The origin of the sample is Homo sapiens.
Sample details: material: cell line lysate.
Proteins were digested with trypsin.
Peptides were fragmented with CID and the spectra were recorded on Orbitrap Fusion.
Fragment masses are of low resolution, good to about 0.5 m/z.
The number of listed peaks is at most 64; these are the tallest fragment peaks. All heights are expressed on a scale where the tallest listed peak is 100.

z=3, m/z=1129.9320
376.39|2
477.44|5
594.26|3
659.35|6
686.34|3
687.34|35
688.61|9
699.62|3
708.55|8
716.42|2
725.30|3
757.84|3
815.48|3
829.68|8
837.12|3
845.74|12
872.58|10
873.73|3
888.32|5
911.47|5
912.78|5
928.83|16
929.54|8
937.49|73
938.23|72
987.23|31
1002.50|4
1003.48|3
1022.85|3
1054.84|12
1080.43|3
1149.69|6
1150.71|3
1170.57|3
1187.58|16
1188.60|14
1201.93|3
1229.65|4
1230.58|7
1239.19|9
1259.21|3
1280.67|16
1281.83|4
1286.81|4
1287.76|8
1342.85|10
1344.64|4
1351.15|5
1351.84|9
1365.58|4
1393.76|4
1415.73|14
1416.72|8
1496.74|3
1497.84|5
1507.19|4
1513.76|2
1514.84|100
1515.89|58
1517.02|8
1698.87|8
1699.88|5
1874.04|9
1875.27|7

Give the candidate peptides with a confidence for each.
  (+229.16)-MGQLGLGNQTDAVPSPAQIMYNGQPITK(+229.16) [0.99]

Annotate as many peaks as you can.
1514.84 b13, 937.49 y15++, 1515.89 b13 iso1, 687.34 y4, 987.23 y16++, 928.83 y15-H2O++ or y15-NH3++, 1280.67 y9, 1415.73 b12, 1054.84 b19++, 845.74 y13++, 872.58 y6, 1874.04 y15, 708.55 b12++, 1416.72 b12 iso1, 829.68 b6, 1698.87 b15, 1149.69 y8, 659.35 b4, 477.44 y2, 1351.15 b24++, 1699.88 b15 iso1, 1281.83 y9 iso1, 1229.65 b10, 1393.76 y10, 1344.64 b11, 815.48 y5, 1150.71 y8 iso1, 1022.85 y17++, 873.73 y6 iso1, 1496.74 b13-H2O, 716.42 b5, 376.39 y1

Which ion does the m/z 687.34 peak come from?
The peak at m/z 687.34 is y4: the last 4 residues (PITK), charge 1+.

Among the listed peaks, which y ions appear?
y1, y2, y4, y5, y6, y8, y9, y10, y13, y15, y16 and y17.